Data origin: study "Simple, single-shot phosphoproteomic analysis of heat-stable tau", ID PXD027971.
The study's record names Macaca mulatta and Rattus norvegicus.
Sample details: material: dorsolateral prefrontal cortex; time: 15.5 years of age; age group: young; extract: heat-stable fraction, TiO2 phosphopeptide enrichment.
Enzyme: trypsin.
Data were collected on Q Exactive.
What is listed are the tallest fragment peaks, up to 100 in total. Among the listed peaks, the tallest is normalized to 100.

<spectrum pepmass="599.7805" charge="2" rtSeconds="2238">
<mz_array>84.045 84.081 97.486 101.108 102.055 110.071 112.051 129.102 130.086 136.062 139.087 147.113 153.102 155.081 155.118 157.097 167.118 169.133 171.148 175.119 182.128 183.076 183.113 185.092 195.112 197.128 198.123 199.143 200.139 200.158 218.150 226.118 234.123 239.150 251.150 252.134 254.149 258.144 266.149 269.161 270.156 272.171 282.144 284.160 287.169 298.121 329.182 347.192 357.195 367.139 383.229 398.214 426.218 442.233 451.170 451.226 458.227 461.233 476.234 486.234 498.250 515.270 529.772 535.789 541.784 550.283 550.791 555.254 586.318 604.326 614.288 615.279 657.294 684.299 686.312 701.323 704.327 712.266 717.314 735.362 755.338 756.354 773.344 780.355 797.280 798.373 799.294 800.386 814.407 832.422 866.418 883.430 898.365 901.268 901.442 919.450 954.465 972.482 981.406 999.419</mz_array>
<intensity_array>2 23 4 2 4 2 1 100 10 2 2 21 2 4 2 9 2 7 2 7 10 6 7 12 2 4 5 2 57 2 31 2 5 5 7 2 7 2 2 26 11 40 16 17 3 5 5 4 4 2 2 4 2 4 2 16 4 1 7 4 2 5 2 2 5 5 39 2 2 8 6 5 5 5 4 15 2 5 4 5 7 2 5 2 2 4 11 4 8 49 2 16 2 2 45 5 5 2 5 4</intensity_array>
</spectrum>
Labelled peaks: y1 +K = 147.113; y2 +A = 218.150; y3 +E = 347.192; y4 +E = 476.234; y5 +K = 604.326; y7 +PM = 832.422; y8 +S[Phospho] = 999.419; b2 +AK = 200.139; b3 +S[Phospho] = 367.139; b5++ +PM = 298.121; b8 +KEE = 981.406; y1-H2O = 129.102; y1-NH3 = 130.086; y3-H2O = 329.182; y4-H2O = 458.227; y5-H2O = 586.318; y7-H2O = 814.407; y8-H3PO4 = 901.442; y8-H3PO4++ = 451.226; y9-H3PO4++ = 515.270; y9-H2O++ = 555.254; b2-H2O = 182.128; b2-NH3 = 183.113; b3-H3PO4 = 269.161; b8-H3PO4 = 883.430; b9-H3PO4 = 954.465; precursor-H3PO4++ = 550.791; int(KE) = 258.144; int(PMK) = 357.195; int(PMKE) = 486.234; int(PMKEE) = 615.279; int(PMKEEA) = 686.312; immonium E-H2O = 84.045; immonium K-NH3 = 84.081; immonium K = 101.108; immonium E = 102.055
Interpretation: AKS[Phospho]PMKEEAK
Confidence in the match: confident
Mods: phosphorylation on S3
Molecular formula: C47H84N13O19PS
Monoisotopic mass: 1197.5465 Da
Error: -0.0 ppm
Intensity explained: 63%
Cleavages seen: 7 of 9
Neutral mass: 1197.546 Da